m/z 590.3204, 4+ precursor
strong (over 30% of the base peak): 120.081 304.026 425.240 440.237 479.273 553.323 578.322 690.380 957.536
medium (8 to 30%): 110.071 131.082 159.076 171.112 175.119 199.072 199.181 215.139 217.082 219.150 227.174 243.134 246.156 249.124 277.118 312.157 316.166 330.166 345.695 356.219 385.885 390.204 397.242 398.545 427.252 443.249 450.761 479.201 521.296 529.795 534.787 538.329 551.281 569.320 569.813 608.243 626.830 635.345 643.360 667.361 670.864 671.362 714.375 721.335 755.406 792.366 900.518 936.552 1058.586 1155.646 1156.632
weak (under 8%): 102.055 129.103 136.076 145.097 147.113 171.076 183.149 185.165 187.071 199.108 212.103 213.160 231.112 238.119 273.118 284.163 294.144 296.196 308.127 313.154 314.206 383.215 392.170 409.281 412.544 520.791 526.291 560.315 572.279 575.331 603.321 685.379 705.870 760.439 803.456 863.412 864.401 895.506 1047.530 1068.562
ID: ESILLEFVSANPTGPLHIGHAR
Confidence: confident, 99%
Formula: C106H168N30O31; Precursor mass error: +1.4 ppm; Explained intensity: 72%; Bonds covered: 18 of 21; Order taken from the database: E1-S2, L5-E6, F7-V8
Peak identities:
mz,ion
578.322,y11 2+
120.081,imm F
440.237,y4
957.536,y9
690.380,y6
479.273,y9 2+
553.323,y5
425.240,b4-H2O
900.518,y8
529.795,y10 2+
243.134,int LE
1155.646,y11
569.320,y11-H2O 2+
312.157,b3-H2O
635.345,y12 2+
1058.586,y10
199.181,int IL-CO
227.174,int IL
175.119,y1
714.375,y14 2+
385.885,y11 3+
538.329,b5-H2O
450.761,y8 2+
569.813,y11-NH3 2+
249.124,int EF-CO
110.071,imm H
390.204,int LEF
667.361,b6-H2O
330.166,b3
215.139,int LE-CO
131.082,int SA-CO
671.362,y13 2+ M+1
159.076,int SA
217.082,b2
277.118,int EF
199.072,b2-H2O
356.219,int LLE
171.112,int IG
626.830,y12-NH3 2+
443.249,b4
521.296,y10-H2O 2+ M+1
670.864,y13 2+
345.695,y6 2+
755.406,y15-NH3 2+
246.156,y2
102.055,a1
314.206,int SIL
520.791,y10-H2O 2+
603.321,int PTGPLH
383.215,y3
273.118,int SAN
296.196,int SIL-H2O
803.456,y7
685.379,b6
212.103,int NP
199.108,int PT
705.870,y14-NH3 2+

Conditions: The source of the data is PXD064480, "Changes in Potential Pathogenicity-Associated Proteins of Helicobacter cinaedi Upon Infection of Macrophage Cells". Biological source: Helicobacter cinaedi CCUG 18818 = ATCC BAA-847. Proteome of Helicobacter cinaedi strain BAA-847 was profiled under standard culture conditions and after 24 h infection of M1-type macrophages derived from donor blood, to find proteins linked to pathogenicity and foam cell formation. Sample details: strain: ATCC BAA-847. Proteolytic enzyme: trypsin. MS/MS acquired on Q Exactive HF.